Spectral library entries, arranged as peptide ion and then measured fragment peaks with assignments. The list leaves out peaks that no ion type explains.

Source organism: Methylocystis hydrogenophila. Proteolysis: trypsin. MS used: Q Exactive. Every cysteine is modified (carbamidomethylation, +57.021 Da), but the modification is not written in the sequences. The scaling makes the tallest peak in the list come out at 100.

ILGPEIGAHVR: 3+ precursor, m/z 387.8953
84.045 3 <imm. E-H2O>
86.097 100 <imm. L/I>
102.056 2 <imm. E>
127.087 17 <int. GP-CO>
143.118 4 <int. LG-CO>
155.082 18 <int. GP>
171.113 5 <int. LG>
175.119 13 <y1>
199.108 4 <int. PE-CO>
199.181 29 <a2>
227.103 10 <int. PE>
227.175 6 <b2>
270.157 2 <y5++>
274.188 2 <y2>
284.124 22 <int. GPE>
326.698 2 <y6++>
340.186 3 <int. PEI>
397.208 3 <int. LGPE>
411.246 4 <y3>
439.746 12 <y8++>
468.257 14 <y9++>
482.285 6 <y4>
492.282 15 <b5-H2O>
539.306 42 <y5>
652.390 22 <y6>
763.414 2 <y7-H2O>
781.431 14 <y7>
935.500 2 <y9>
Assignment confidence: confident

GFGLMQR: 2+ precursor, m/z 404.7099
84.045 1 <imm. Q-NH3>
86.097 24 <imm. L/I>
101.071 1 <imm. Q>
104.053 4 <imm. M>
120.081 58 <imm. F>
143.118 8 <int. GL-CO>
158.092 2 <y1-NH3>
171.113 2 <int. GL>
175.119 13 <y1>
177.102 100 <a2>
205.097 19 <b2>
260.107 2 <int. MQ>
262.118 14 <b3>
286.151 4 <y2-NH3>
303.178 6 <y2>
376.202 1 <y6++>
395.705 8 <prec-H2O++>
417.192 3 <y3-NH3>
434.218 27 <y3>
547.302 8 <y4>
587.298 2 <y5-NH3>
604.324 69 <y5>
Assignment confidence: confident